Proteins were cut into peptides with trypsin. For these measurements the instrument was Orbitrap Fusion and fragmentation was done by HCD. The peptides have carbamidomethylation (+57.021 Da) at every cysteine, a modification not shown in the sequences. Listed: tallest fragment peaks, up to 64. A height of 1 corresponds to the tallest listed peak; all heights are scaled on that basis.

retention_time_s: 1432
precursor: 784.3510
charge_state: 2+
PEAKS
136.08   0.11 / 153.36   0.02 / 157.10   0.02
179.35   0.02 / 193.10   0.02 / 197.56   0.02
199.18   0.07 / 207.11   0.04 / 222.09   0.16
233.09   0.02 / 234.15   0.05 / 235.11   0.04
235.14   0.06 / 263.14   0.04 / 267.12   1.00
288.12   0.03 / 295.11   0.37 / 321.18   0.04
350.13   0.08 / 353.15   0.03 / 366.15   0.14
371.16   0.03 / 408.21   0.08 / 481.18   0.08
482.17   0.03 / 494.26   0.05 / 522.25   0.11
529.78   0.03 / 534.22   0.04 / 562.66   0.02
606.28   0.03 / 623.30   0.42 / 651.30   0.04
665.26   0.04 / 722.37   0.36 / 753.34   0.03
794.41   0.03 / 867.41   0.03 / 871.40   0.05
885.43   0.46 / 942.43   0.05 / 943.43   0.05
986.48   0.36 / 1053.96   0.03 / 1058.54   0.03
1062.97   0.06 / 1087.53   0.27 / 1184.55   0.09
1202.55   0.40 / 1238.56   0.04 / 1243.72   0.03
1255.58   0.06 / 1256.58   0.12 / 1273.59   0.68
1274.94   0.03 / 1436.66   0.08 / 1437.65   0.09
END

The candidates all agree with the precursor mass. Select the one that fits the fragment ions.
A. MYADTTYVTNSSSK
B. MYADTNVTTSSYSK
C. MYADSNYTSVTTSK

Final answer: A, MYADTTYVTNSSSK. Count of matched b and y ions: 15 for A, 9 for B and 8 for C.

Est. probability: 0.99
Interpreted peaks: 234.15 [y2], 321.18 [y3], 408.21 [y4], 522.25 [y5], 623.30 [y6], 722.37 [y7], 885.43 [y8], 986.48 [y9], 1087.53 [y10], 1202.55 [y11], 1273.59 [y12], 1436.66 [y13], 295.11 [b2], 366.15 [b3], 481.18 [b4], 606.28 [y6-NH3], 1184.55 [y11-H2O], 1255.58 [y12-H2O], 665.26 [b6-H2O], 267.12 [a2], 207.11 [internal YA-CO], 235.11 [internal YA], 235.14 [internal YV-CO], 263.14 [internal YV], 288.12 [internal ADT], 350.13 [internal YAD], 136.08 [imm Y], 1437.65 [y13 iso1]